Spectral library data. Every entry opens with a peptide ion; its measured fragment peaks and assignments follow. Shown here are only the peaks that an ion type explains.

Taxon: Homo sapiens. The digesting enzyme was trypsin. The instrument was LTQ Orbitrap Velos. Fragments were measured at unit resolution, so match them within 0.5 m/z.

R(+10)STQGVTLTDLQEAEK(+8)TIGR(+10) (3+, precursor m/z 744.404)
242.08 8 <y2>, 355.21 13 <y3 or b3>, 396.65 8 <y7^2>, 455.27 8 <a4>, 456.27 52 <y4>, 461.39 8 <y8^2>
483.26 10 <b4>, 525.48 10 <y9^2>, 526.42 12 <b10-H2O^2>, 535.38 12 <b10^2>, 540.33 11 <b5>, 581.90 83 <y10^2>
592.40 55 <y5>, 639.30 78 <b6 or y11^2>, 720.52 30 <b13^2>, 721.45 55 <y6>, 792.47 79 <y7>, 793.49 23 <y7 isotope>
797.15 13 <y14^2>, 853.48 39 <b8>, 854.45 13 <b8 isotope>, 903.53 17 <y8-H2O>, 921.50 91 <y8>, 922.50 37 <y8 isotope>
930.23 12 <y17-H2O^2 or b17-H2O^2>, 954.52 20 <b9>, 995.61 8 <b18^2>, 1031.61 11 <y9-H2O>, 1032.59 24 <y9-NH3>, 1033.65 17 <y9-NH3 isotope>
1049.59 43 <y9>, 1050.59 20 <y9 isotope>, 1069.56 100 <b10>, 1070.54 48 <b10 isotope>, 1162.62 10 <y10>, 1182.62 30 <b11>
1183.62 18 <b11 isotope>, 1277.72 11 <y11>, 1310.70 13 <b12>, 1311.69 9 <b12 isotope>, 1439.80 9 <b13>, 1639.81 10 <b15>
1640.81 8 <b15 isotope>
Certainty: secure

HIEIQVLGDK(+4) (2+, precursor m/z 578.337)
223.09 22 <a2>, 251.11 29 <b2>, 323.15 6 <y3>, 362.14 11 <b3-H2O>, 569.30 79 <precursor-H2O^2>, 663.45 8 <y6>
720.38 11 <b6>, 776.44 17 <y7>, 833.41 12 <b7>, 873.36 9 <b8-NH3>, 887.50 7 <y8-H2O>, 905.43 100 <y8>
1005.44 10 <b9>, 1018.48 29 <y9>
Certainty: secure